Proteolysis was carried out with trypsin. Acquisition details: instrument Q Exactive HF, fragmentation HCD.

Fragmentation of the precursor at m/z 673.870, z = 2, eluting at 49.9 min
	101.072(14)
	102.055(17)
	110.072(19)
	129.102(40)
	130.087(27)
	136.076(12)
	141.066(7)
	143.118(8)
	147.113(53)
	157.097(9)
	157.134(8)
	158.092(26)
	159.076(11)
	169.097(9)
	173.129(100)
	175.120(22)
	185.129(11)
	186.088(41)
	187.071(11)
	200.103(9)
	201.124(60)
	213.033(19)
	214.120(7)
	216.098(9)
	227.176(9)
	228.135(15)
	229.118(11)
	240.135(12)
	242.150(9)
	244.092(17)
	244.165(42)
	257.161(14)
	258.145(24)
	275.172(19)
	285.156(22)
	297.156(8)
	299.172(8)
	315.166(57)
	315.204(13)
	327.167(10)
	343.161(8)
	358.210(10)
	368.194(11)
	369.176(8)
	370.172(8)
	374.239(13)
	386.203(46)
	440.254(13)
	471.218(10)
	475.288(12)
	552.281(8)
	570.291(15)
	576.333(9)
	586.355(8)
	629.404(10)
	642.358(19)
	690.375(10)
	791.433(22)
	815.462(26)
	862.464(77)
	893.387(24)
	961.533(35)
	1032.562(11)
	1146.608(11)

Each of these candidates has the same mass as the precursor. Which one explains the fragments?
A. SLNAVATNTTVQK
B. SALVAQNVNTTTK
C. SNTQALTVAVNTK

Answer: A, SLNAVATNTTVQK. Totals of matched b and y ions: 14 for A, 2 for B and 1 for C.

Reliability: 99%
Peak labels:
147.113 → y1
275.172 → y2
374.239 → y3
475.288 → y4
576.333 → y5
690.375 → y6
791.433 → y7
862.464 → y8
961.533 → y9
1032.562 → y10
1146.608 → y11
201.124 → b2
315.166 → b3
386.203 → b4
129.102 → y1-H2O
130.087 → y1-NH3
257.161 → y2-H2O
258.145 → y2-NH3
297.156 → b3-H2O
368.194 → b4-H2O
369.176 → b4-NH3
173.129 → a2
358.210 → a4
158.092 → internal NA-CO
186.088 → internal NA
216.098 → internal TN
228.135 → internal LN
242.150 → internal AVA
285.156 → internal NAV
299.172 → internal LNA
101.072 → imm(Q)